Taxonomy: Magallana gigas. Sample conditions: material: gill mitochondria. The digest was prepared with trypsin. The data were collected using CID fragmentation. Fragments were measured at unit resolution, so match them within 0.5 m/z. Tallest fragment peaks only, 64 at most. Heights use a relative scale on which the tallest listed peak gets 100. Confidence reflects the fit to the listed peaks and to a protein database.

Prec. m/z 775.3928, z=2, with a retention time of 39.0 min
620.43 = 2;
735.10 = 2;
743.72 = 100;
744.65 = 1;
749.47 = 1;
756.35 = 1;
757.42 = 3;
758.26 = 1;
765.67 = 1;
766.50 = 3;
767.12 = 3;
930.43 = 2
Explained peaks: precursor-18(2+) 766.50
Peptide candidates:
  VRAPM[+15.9949]TEEIANFR (confidence 0.60)
Measured neutral mass: 1548.771 Da